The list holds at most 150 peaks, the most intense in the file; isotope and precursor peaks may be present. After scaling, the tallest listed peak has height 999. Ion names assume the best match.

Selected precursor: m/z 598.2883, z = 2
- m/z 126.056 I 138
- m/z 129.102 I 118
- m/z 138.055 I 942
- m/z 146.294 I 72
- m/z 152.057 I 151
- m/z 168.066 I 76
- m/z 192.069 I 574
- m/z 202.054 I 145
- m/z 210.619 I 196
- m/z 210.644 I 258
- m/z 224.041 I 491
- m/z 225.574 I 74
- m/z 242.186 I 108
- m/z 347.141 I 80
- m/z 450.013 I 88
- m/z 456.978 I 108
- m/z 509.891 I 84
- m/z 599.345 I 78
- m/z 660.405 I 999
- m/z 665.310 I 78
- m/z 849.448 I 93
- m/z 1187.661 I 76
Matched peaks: 665.310 is y5, 849.448 is y7, 347.141 is b3, 129.102 is y1-H2O
Best match: AM[Oxidation]QALIEM[Oxidation]EK
Estimated confidence: weak, 60%
Precursor neutral mass: 1194.562 Da

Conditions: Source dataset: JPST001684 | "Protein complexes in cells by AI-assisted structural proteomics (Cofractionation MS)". Origin (species): Bacillus subtilis subsp. subtilis str. 168. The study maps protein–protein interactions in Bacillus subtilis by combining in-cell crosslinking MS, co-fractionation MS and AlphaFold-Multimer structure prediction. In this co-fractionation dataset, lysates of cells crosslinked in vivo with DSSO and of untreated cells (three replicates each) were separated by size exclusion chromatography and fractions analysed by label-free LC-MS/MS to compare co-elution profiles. Protein digestion was performed with trypsin. MS used: Q Exactive.